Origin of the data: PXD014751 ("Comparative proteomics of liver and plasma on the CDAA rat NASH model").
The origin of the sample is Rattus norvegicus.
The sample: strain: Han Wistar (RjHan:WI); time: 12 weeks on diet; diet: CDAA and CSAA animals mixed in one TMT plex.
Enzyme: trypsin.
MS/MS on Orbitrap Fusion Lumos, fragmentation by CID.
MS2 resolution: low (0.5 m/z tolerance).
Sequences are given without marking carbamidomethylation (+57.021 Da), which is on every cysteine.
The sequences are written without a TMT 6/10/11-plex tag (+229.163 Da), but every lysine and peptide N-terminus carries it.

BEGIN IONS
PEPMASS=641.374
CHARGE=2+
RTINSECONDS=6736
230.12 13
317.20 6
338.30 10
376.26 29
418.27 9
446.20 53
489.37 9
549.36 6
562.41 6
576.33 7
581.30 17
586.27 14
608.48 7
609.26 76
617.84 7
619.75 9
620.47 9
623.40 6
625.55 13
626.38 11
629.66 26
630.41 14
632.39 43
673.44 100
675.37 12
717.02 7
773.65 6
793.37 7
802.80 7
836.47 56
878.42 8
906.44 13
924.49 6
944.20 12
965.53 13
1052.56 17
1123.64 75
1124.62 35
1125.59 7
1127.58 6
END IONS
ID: SEYPSLK [99%]
Monoisotopic mass: 1280.7382 Da | Share of listed intensity explained: 57% | Taxon: Rattus norvegicus | Stretches of unproven order: none
Assignments: y4 = 673.44 | b3 = 609.26 | y5 = 836.47 | b2 = 446.20 | p-H2O 2+ = 632.39 | y1 = 376.26 | a3 = 581.30 | y6 = 965.53 | b6 = 906.44 | y2 = 489.37 | a2 = 418.27 | a6 = 878.42 | b5 = 793.37 | y3 = 576.33 | b1 = 317.20